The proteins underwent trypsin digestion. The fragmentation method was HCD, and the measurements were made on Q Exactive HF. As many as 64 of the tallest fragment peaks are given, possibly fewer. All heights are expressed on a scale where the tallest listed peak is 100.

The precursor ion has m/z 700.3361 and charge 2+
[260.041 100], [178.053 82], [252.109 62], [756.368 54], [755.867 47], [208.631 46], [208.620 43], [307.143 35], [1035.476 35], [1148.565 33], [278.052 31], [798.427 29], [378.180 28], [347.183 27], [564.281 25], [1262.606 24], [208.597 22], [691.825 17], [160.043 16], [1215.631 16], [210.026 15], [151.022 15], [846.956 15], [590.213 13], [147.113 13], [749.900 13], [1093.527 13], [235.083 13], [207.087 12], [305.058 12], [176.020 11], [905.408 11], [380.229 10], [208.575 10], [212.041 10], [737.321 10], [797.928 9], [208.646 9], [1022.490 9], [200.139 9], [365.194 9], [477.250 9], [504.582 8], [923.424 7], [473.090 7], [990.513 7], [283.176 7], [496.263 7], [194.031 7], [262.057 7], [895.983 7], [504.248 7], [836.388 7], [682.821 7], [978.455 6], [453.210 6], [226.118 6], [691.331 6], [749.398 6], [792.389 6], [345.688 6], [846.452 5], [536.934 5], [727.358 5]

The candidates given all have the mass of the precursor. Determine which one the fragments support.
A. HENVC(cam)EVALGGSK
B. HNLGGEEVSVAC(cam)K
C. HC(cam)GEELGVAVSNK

Option B.

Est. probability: 0.99
Annotation: y1 at 147.113 | y2 at 307.143 | y3 at 378.180 | y4 at 477.250 | y5 at 564.281 | y7 at 792.389 | y9 at 978.455 | y10 at 1035.476 | y11 at 1148.565 | y12 at 1262.606 | b2 at 252.109 | b3 at 365.194 | b7 at 737.321 | b8 at 836.388 | b9 at 923.424 | b10 at 1022.490 | b11 at 1093.527 | b2-NH3 at 235.083 | b3-H2O at 347.183 | b9-H2O at 905.408 | b9-H2O++ at 453.210 | prec-H2O++ at 691.331 | prec-NH3++ at 691.825